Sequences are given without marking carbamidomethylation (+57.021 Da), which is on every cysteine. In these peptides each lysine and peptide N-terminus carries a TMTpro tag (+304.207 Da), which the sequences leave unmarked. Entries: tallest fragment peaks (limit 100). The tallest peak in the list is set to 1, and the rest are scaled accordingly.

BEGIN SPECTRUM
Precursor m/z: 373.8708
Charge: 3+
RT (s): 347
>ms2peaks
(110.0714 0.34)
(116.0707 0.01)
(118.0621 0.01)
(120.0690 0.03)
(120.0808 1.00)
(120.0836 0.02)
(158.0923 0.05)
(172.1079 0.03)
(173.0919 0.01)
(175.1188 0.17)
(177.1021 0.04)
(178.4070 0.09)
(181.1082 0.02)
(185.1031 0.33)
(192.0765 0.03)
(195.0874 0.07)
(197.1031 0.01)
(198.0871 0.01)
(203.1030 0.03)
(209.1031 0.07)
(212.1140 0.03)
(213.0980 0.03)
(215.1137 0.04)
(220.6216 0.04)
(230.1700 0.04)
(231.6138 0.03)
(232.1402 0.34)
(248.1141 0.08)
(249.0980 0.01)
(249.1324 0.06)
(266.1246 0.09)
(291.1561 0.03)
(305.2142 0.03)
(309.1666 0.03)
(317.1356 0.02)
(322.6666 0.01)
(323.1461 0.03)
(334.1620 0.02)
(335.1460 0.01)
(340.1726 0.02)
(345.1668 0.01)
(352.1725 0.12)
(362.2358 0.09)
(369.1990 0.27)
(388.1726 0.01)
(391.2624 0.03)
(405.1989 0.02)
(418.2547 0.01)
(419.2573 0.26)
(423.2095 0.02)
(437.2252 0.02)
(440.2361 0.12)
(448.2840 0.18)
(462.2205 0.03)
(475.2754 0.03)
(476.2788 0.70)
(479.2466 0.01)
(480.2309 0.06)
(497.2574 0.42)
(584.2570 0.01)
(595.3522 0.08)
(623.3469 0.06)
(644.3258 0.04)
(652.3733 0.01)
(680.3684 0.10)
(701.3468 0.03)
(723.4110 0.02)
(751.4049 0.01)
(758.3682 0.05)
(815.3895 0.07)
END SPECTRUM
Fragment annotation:
175.1188  y1
232.1402  y2
369.1990  y3
185.1031  y3^2
440.2361  y4
220.6216  y4^2
497.2574  y5
249.1324  y5^2
644.3258  y6
322.6666  y6^2
701.3468  y7
758.3682  y8
362.2358  b1
419.2573  b2
476.2788  b3
623.3469  b4
680.3684  b5
751.4049  b6
158.0923  y1-NH3
215.1137  y2-NH3
352.1725  y3-NH3
423.2095  y4-NH3
480.2309  y5-NH3
391.2624  a2
448.2840  a3
595.3522  a4
652.3733  a5
723.4110  a6
181.1082  internal AH-CO
195.0874  internal HG
209.1031  internal AH
266.1246  internal GAH
323.1461  internal GAHG
110.0714  imm H
120.0808  imm F
305.2142  cleaved tag
Shortlist:
1. GGGFGAHGR (99%)
Mods: only the fixed ones
Theoretical neutral mass: 1118.5906 Da
Error: -0.0 ppm
Share of listed intensity explained: 86%
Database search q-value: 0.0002
Organism: Homo sapiens
Measured neutral mass: 1118.591 Da
Order not fixed by the main ion series: none

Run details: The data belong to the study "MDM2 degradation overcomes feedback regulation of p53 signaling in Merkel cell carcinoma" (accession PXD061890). This sample is of Homo sapiens origin. The proteins underwent trypsin digestion. Instrument used: Orbitrap Fusion Lumos. Fragmentation used: HCD.